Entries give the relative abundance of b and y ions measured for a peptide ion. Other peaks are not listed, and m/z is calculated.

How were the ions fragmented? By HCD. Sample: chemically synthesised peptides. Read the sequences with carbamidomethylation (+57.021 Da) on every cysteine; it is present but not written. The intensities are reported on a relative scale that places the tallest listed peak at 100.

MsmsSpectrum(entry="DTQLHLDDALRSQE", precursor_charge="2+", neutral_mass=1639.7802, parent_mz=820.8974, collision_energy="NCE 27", mz=[148.060, 217.082, 276.119, 345.140, 363.151, 458.225, 519.252, 592.289, 595.283, 632.336, 639.826, 648.831, 683.341, 703.373, 708.367, 712.860, 747.371, 763.384, 818.400, 823.394, 933.427, 938.421, 1009.458, 1046.511, 1122.543, 1183.570, 1278.644, 1296.654], intensity=[4, 7, 3, 48, 5, 25, 21, 100, 59, 12, 20, 40, 6, 47, 34, 20, 33, 62, 37, 20, 80, 23, 8, 91, 9, 73, 3, 14], assignment=["y1", "b2", "y2", "b3", "y3", "b4", "y4", "y10^2", "b5", "y5", "b11^2", "y11^2", "b12^2", "y6", "b6", "y12^2", "b13^2", "y13^2", "y7", "b7", "y8", "b8", "b9", "y9", "b10", "y10", "b11", "y11"])

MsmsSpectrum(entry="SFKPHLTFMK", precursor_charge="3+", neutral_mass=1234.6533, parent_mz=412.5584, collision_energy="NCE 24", mz=[147.113, 235.108, 278.153, 299.161, 320.180, 355.703, 388.710, 406.227, 425.222, 437.236, 479.761, 501.284, 526.269, 545.281, 574.818, 597.314, 639.353, 710.398, 776.412, 811.446, 873.465, 958.515], intensity=[33, 20, 14, 26, 6, 10, 10, 18, 16, 46, 24, 100, 54, 10, 22, 39, 31, 2, 11, 3, 25, 7], assignment=["y1", "b2", "y2", "b5^2", "y5^2", "b6^2", "y6^2", "b7^2", "y3", "y7^2", "b8^2", "y8^2", "y4", "b9^2", "y9^2", "b5", "y5", "b6", "y6", "b7", "y7", "b8"])

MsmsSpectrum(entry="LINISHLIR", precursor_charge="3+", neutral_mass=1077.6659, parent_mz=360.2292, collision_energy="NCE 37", mz=[175.119, 227.175, 269.677, 288.203, 313.193, 341.218, 369.735, 401.287, 426.756, 538.346, 625.378, 678.393, 738.462, 852.505], intensity=[62, 11, 31, 29, 16, 2, 2, 60, 1, 40, 100, 1, 17, 16], assignment=["y1", "b2", "y4^2", "y2", "y5^2", "b3", "y6^2", "y3", "y7^2", "y4", "y5", "b6", "y6", "y7"])

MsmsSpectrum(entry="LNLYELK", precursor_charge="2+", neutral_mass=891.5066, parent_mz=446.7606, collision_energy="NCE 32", mz=[147.113, 228.134, 260.197, 276.655, 333.197, 341.218, 389.239, 552.303, 633.324, 665.387, 746.408, 779.430], intensity=[38, 100, 87, 1, 1, 7, 35, 74, 3, 89, 1, 83], assignment=["y1", "b2", "y2", "y4^2", "y5^2", "b3", "y3", "y4", "b5", "y5", "b6", "y6"])

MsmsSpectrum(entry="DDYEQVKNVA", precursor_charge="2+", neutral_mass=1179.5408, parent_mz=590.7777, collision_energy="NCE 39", mz=[189.123, 231.061, 303.166, 394.124, 431.261, 523.167, 530.330, 651.226, 658.388, 750.294, 787.431, 992.432], intensity=[31, 100, 8, 69, 76, 68, 20, 52, 9, 37, 6, 54], assignment=["y2", "b2", "y3", "b3", "y4", "b4", "y5", "b5", "y6", "b6", "y7", "b8"])

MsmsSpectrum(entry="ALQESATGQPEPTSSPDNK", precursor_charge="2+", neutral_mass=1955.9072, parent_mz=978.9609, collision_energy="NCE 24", mz=[147.113, 185.128, 261.156, 313.187, 376.183, 442.230, 473.235, 529.262, 560.267, 600.299, 647.299, 701.346, 748.347, 758.368, 822.871, 845.400, 886.427, 886.900, 974.443, 983.479, 1071.495, 1112.522, 1199.554, 1256.575, 1310.622, 1357.623, 1397.654, 1428.660, 1484.686, 1515.692, 1644.735], intensity=[2, 3, 5, 11, 1, 8, 31, 7, 12, 10, 8, 14, 1, 7, 2, 39, 35, 9, 2, 1, 100, 9, 6, 28, 2, 23, 2, 10, 6, 11, 5], assignment=["y1", "b2", "y2", "b3", "y3", "b4", "y4", "b5", "y5", "b6", "y6", "b7", "y7", "b8", "y16^2", "y8", "b9", "y17^2", "y9", "b10", "y10", "b11", "y11", "y12", "b13", "y13", "b14", "y14", "b15", "y15", "y16"])

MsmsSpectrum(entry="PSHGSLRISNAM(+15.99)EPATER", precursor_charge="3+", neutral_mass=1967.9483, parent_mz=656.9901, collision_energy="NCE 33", mz=[175.119, 185.092, 287.153, 322.151, 476.246, 525.278, 560.797, 573.299, 634.314, 698.836, 702.342, 795.899, 824.410, 849.377, 892.939, 936.455], intensity=[19, 10, 10, 6, 5, 3, 7, 54, 6, 4, 15, 11, 100, 4, 20, 22], assignment=["y1", "b2", "y5^2", "b3", "y4", "b10^2", "b11^2", "y5", "b12^2", "b13^2", "y6", "y14^2", "y15^2", "y7", "y16^2", "y17^2"])

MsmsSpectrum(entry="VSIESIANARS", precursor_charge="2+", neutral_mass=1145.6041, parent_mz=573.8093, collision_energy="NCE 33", mz=[106.050, 187.108, 262.151, 300.192, 333.188, 359.696, 424.217, 429.234, 447.231, 480.759, 516.266, 518.268, 524.275, 629.350, 631.352, 700.388, 718.384, 847.427, 960.511, 1047.543], intensity=[1, 25, 4, 5, 6, 1, 1, 6, 21, 2, 2, 68, 1, 1, 32, 3, 100, 83, 23, 22], assignment=["y1", "b2", "y2", "b3", "y3", "y7^2", "y8^2", "b4", "y4", "y9^2", "b5", "y5", "y10^2", "b6", "y6", "b7", "y7", "y8", "y9", "y10"])

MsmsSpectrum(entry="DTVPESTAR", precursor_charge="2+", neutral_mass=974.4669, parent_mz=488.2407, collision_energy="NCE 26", mz=[175.119, 217.082, 316.150, 330.669, 380.203, 434.236, 563.278, 660.331, 759.400], intensity=[4, 11, 4, 56, 9, 5, 3, 100, 4], assignment=["y1", "b2", "b3", "y6^2", "y7^2", "y4", "y5", "y6", "y7"])

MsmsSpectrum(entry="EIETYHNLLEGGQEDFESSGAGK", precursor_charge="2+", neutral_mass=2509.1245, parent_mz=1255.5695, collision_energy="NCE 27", mz=[147.113, 204.134, 275.171, 332.193, 419.225, 473.224, 506.257, 635.299, 773.346, 782.368, 869.400, 887.389, 897.395, 937.929, 938.423, 1000.473, 1019.461, 1026.438, 1046.461, 1069.985, 1113.557, 1134.506, 1154.496, 1191.048, 1211.517, 1242.600, 1268.539, 1299.622, 1356.643, 1397.582, 1484.702, 1510.666, 1613.744, 1623.750, 1728.771, 1737.793, 1874.852, 1875.840], intensity=[6, 27, 19, 35, 29, 13, 58, 24, 40, 47, 13, 35, 22, 41, 49, 58, 18, 15, 5, 31, 49, 23, 14, 9, 22, 66, 100, 10, 8, 48, 10, 36, 10, 21, 17, 27, 11, 23], assignment=["y1", "y2", "y3", "y4", "y5", "b4", "y6", "y7", "b6", "y8", "y17^2", "b7", "y9", "y18^2", "b16^2", "b8", "y19^2", "y10", "b18^2", "y20^2", "b9", "y21^2", "y11", "y22^2", "y12", "b10", "y13", "b11", "b12", "y14", "b13", "y15", "b14", "y16", "b15", "y17", "y18", "b16"])

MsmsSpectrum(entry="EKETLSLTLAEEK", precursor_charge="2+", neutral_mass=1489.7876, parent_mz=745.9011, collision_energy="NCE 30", mz=[147.113, 258.145, 276.155, 387.187, 405.198, 476.235, 488.235, 589.319, 601.319, 681.380, 690.367, 801.435, 803.451, 890.483, 1003.567, 1015.567, 1086.604, 1104.615, 1215.647, 1233.657], intensity=[11, 33, 18, 47, 14, 27, 5, 18, 9, 21, 33, 2, 26, 100, 49, 3, 9, 64, 14, 71], assignment=["y1", "b2", "y2", "b3", "y3", "y4", "b4", "y5", "b5", "y12^2", "y6", "b7", "y7", "y8", "y9", "b9", "b10", "y10", "b11", "y11"])

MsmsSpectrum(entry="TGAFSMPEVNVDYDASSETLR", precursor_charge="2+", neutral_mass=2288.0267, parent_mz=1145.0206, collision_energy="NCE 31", mz=[159.076, 175.119, 230.114, 377.182, 389.251, 464.214, 518.293, 595.254, 605.325, 692.357, 763.394, 847.897, 878.421, 913.417, 920.418, 1041.485, 1156.512, 1255.580, 1369.623, 1468.691, 1597.734, 1694.787, 1825.827, 1912.859], intensity=[4, 4, 12, 3, 4, 3, 1, 3, 2, 3, 20, 11, 6, 2, 1, 20, 25, 9, 28, 12, 5, 100, 7, 6], assignment=["b2", "y1", "b3", "b4", "y3", "b5", "y4", "b6", "y5", "y6", "y7", "y15^2", "y8", "y16^2", "b9", "y9", "y10", "y11", "y12", "y13", "y14", "y15", "y16", "y17"])

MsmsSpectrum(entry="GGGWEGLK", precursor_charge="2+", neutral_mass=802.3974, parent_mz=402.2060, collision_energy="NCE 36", mz=[115.050, 147.113, 172.072, 260.197, 316.674, 317.218, 345.184, 358.151, 446.261, 487.194, 544.215, 632.340, 689.362, 746.383], intensity=[60, 81, 8, 24, 5, 86, 1, 2, 100, 1, 1, 27, 23, 2], assignment=["b2", "y1", "b3", "y2", "y5^2", "y3", "y6^2", "b4", "y4", "b5", "b6", "y5", "y6", "y7"])

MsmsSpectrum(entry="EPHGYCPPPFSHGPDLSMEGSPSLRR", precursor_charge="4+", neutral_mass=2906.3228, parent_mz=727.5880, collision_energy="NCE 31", mz=[175.119, 227.103, 314.698, 358.214, 364.162, 372.642, 386.725, 421.169, 451.246, 469.695, 482.245, 516.766, 546.939, 560.282, 575.949, 584.246, 591.755, 616.824, 624.972, 628.389, 657.323, 689.674, 703.801, 722.025, 722.864, 732.312, 744.277, 751.375, 772.442, 775.369, 819.904, 848.730, 863.420, 894.416, 936.955, 985.481, 1034.007, 1082.534, 1162.549, 1232.642, 1269.536], intensity=[15, 4, 7, 2, 11, 4, 21, 17, 1, 7, 1, 2, 31, 5, 13, 3, 1, 28, 2, 5, 13, 46, 1, 73, 49, 4, 10, 100, 4, 12, 26, 6, 25, 7, 13, 35, 18, 15, 2, 3, 1], assignment=["y1", "b2", "y5^2", "y6^2", "b3", "b6^2", "y7^2", "b7^2", "y8^2", "b8^2", "y13^3", "y9^2", "y15^3", "y10^2", "y16^3", "b5", "b10^2", "y11^2", "y17^3", "y5", "y18^3", "y19^3", "b12^2", "y20^3", "y13^2", "b13^2", "b6", "y14^2", "y7", "y21^3", "y15^2", "y23^3", "y16^2", "y24^3", "y17^2", "y18^2", "y19^2", "y20^2", "y21^2", "y11", "b11"])